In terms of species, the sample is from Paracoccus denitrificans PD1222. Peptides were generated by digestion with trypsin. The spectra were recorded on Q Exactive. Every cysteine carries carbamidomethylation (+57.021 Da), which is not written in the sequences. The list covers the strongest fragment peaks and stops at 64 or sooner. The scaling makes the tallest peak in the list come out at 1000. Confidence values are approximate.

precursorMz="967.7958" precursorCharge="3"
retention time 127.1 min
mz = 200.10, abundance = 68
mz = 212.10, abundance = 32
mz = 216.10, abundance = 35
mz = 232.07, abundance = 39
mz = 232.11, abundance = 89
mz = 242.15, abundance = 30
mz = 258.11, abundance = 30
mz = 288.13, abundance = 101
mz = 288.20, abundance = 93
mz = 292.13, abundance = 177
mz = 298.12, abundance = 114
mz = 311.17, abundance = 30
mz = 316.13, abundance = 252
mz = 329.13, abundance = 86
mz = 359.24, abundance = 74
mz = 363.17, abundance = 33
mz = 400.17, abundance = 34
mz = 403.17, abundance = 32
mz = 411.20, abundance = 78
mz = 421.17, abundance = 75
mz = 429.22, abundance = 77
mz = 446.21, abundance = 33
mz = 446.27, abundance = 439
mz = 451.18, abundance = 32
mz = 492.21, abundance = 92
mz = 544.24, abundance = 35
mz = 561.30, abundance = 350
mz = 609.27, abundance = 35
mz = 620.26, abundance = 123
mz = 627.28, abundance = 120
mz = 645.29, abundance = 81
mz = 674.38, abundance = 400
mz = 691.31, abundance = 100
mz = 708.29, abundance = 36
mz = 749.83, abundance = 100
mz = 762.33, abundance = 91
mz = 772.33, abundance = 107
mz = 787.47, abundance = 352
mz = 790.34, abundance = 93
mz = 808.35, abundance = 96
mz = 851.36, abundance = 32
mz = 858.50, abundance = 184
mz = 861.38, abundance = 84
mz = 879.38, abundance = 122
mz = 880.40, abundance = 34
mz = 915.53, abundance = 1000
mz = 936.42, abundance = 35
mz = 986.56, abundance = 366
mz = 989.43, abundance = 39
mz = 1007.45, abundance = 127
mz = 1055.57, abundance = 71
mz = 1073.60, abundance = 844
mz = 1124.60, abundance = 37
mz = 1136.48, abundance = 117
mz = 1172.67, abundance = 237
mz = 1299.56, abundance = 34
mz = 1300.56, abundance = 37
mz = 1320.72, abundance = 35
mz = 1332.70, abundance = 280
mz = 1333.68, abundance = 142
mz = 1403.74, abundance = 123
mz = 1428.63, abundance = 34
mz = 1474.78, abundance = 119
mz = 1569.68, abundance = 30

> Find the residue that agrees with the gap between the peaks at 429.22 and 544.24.
Observed difference: 115.02. Matching residue: aspartate (D). Residue mass: 115.03.

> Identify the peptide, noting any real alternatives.
EWIDTYAGAEYQAACVSAGALLDSAIR - very strong, 99%

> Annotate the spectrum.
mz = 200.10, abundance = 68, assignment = internal QA
mz = 212.10, abundance = 32, assignment = ?
mz = 216.10, abundance = 35, assignment = internal SAG
mz = 232.07, abundance = 39, assignment = internal AC
mz = 232.11, abundance = 89, assignment = ?
mz = 242.15, abundance = 30, assignment = internal GAL
mz = 258.11, abundance = 30, assignment = internal GAE
mz = 288.13, abundance = 101, assignment = a_2
mz = 288.20, abundance = 93, assignment = y_2
mz = 292.13, abundance = 177, assignment = internal YQ
mz = 298.12, abundance = 114, assignment = b_2-H2O
mz = 311.17, abundance = 30, assignment = ?
mz = 316.13, abundance = 252, assignment = b_2
mz = 329.13, abundance = 86, assignment = ?
mz = 359.24, abundance = 74, assignment = y_3
mz = 363.17, abundance = 33, assignment = internal YQA
mz = 400.17, abundance = 34, assignment = ?
mz = 403.17, abundance = 32, assignment = ?
mz = 411.20, abundance = 78, assignment = b_3-H2O
mz = 421.17, abundance = 75, assignment = internal EYQ
mz = 429.22, abundance = 77, assignment = b_3
mz = 446.21, abundance = 33, assignment = ?
mz = 446.27, abundance = 439, assignment = y_4
mz = 451.18, abundance = 32, assignment = internal DTYA
mz = 492.21, abundance = 92, assignment = internal AEYQ
mz = 544.24, abundance = 35, assignment = b_4
mz = 561.30, abundance = 350, assignment = y_5
mz = 609.27, abundance = 35, assignment = ?
mz = 620.26, abundance = 123, assignment = ?
mz = 627.28, abundance = 120, assignment = b_5-H2O
mz = 645.29, abundance = 81, assignment = b_5
mz = 674.38, abundance = 400, assignment = y_6
mz = 691.31, abundance = 100, assignment = ?
mz = 708.29, abundance = 36, assignment = ?
mz = 749.83, abundance = 100, assignment = ?
mz = 762.33, abundance = 91, assignment = ?
mz = 772.33, abundance = 107, assignment = ?
mz = 787.47, abundance = 352, assignment = y_7
mz = 790.34, abundance = 93, assignment = b_6-H2O
mz = 808.35, abundance = 96, assignment = b_6
mz = 851.36, abundance = 32, assignment = ?
mz = 858.50, abundance = 184, assignment = y_8
mz = 861.38, abundance = 84, assignment = b_7-H2O
mz = 879.38, abundance = 122, assignment = b_7
mz = 880.40, abundance = 34, assignment = ?
mz = 915.53, abundance = 1000, assignment = y_9
mz = 936.42, abundance = 35, assignment = b_8
mz = 986.56, abundance = 366, assignment = y_10
mz = 989.43, abundance = 39, assignment = b_9-H2O
mz = 1007.45, abundance = 127, assignment = b_9
mz = 1055.57, abundance = 71, assignment = y_11-H2O
mz = 1073.60, abundance = 844, assignment = y_11
mz = 1124.60, abundance = 37, assignment = ?
mz = 1136.48, abundance = 117, assignment = b_10
mz = 1172.67, abundance = 237, assignment = y_12
mz = 1299.56, abundance = 34, assignment = b_11
mz = 1300.56, abundance = 37, assignment = b_11 M+1
mz = 1320.72, abundance = 35, assignment = ?
mz = 1332.70, abundance = 280, assignment = y_13
mz = 1333.68, abundance = 142, assignment = ?
mz = 1403.74, abundance = 123, assignment = y_14
mz = 1428.63, abundance = 34, assignment = ?
mz = 1474.78, abundance = 119, assignment = y_15
mz = 1569.68, abundance = 30, assignment = b_14

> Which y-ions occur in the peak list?
y2, y3, y4, y5, y6, y7, y8, y9, y10, y11, y12, y13, y14 and y15.

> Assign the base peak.
The identity of the m/z 915.53 peak is y_9: the last 9 residues (GALLDSAIR), charge 1+.

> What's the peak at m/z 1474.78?
mz=1474.78; ion=y_15; description=the last 15 residues (AACVSAGALLDSAIR), charge 1+